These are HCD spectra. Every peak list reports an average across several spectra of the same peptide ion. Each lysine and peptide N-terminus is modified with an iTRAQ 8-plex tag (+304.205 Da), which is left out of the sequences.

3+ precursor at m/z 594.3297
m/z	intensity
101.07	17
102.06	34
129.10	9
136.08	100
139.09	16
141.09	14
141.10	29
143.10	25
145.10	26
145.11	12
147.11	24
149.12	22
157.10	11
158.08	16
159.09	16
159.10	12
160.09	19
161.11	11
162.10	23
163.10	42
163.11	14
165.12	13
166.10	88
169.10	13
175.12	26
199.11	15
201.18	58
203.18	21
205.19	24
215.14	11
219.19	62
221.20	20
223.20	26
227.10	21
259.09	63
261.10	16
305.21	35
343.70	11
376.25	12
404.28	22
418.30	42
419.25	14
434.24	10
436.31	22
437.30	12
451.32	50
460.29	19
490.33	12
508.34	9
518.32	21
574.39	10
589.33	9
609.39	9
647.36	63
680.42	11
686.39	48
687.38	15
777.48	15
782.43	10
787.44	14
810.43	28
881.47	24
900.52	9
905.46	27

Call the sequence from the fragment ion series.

The neutral mass calculated from the precursor m/z 594.3297 and charge 3+ is 1779.967 Da.

Beginning at water plus a proton (19.018), read the y ions from the C-terminus:
y1 175.12: +156.10 = R
y? 460.29: +285.17 = a gap (residues unknown)
y? 589.33: +129.04 = E
y? 686.39: +97.06 = P
y? 787.44: +101.05 = T
y? 900.52: +113.08 = L/I
End of the y ladder to MH+: 880.45 = a gap (residues unknown)

In the b series, reading runs from the N-terminus and begins at a proton (1.007):
b? 419.25: +418.24 = perhaps N, or G + G, after taking off the terminal +304.21
b? 518.32: +99.07 = V
b? 647.36: +129.04 = E
b? 810.43: +163.07 = Y
b? 881.47: +71.04 = A

So far the sequence reads [gap 418.24]VEYALTPE[gap 285.17]R, with masses in place of the unread parts. L stands for leucine or isoleucine, which have the same mass.

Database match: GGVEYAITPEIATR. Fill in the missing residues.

[iTRAQ8plex]-GG weighs 418.248, for the gap of 418.24.
IAT weighs 285.169, for the gap of 285.17.
Peptide mass: 1779.967 Da (calculated).

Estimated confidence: confident
What each peak is: 175.12 is y1 | 460.29 is y4 | 589.33 is y5 | 686.39 is y6 | 343.70 is y6^2+ | 787.44 is y7 | 900.52 is y8 | 419.25 is b2 | 518.32 is b3 | 647.36 is b4 | 810.43 is b5 | 881.47 is b6 | 490.33 is a3 | 782.43 is a5 | 102.06 is imm(E) | 136.08 is imm(Y) | 305.21 is whole tag | 687.38 is y6 M+1